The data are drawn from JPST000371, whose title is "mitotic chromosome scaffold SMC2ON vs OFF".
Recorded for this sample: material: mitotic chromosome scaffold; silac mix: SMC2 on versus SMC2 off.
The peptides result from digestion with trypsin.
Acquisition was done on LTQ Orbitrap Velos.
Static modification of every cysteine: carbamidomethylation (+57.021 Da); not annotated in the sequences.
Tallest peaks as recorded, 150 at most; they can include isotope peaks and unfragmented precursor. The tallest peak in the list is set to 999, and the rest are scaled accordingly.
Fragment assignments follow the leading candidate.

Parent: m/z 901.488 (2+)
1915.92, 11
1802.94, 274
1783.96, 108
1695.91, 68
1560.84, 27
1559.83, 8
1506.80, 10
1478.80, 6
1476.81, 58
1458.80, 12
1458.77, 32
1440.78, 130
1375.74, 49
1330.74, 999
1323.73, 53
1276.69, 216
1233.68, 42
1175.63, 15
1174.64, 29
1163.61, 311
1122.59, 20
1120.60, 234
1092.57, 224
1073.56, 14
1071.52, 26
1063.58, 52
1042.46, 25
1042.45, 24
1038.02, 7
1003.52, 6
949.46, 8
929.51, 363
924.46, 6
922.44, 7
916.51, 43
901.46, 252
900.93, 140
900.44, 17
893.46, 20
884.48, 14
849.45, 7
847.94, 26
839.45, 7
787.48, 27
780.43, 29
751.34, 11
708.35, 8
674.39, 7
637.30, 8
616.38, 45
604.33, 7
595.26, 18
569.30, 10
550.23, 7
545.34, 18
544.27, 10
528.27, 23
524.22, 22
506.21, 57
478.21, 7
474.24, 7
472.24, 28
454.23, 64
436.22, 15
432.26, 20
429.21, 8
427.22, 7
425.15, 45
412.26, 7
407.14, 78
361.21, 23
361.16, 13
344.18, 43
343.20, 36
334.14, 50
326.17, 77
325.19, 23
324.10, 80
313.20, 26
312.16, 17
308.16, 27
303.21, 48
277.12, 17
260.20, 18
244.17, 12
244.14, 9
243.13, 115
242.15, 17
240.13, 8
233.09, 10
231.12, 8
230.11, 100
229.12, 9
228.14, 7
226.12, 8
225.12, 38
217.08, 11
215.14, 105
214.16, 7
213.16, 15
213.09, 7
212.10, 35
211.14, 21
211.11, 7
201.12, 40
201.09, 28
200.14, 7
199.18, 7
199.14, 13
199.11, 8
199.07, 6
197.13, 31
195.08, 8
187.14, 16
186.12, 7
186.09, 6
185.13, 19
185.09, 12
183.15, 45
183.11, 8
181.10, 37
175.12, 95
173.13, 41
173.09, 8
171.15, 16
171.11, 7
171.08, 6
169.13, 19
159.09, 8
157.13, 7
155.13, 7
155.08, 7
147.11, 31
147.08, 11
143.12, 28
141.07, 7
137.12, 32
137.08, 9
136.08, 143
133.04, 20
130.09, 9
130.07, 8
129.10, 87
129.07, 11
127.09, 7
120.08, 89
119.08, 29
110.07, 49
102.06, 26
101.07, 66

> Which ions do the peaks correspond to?
Q immonium 101.07, a(1) 102.06, F immonium 120.08, y(1) 175.12, a(2) 215.14, b(2)-H2O 225.12, b(2) 243.13, b(2) 13C 244.14, y(2) 303.21, internal-LTQ-H2O 325.19, b(3)-H2O 326.17, internal-GFE 334.14, internal-LTQ 343.20, b(3) 344.18, y(3) 432.26, b(4)-H2O 454.23, b(4) 472.24, y(4) 545.34, b(5) 569.30, y(5) 674.39, y(13)^2+ 780.43, y(6) 787.48, y(7) 916.51, y(8) 1063.58, y(9) 1120.60, y(10) 1233.68, y(11) 1330.74, y(12)-H2O 1440.78, y(12) 1458.80, y(13) 1559.83

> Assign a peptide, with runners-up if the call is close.
ELTQPIGFELEIEKR
Est. probability: 99%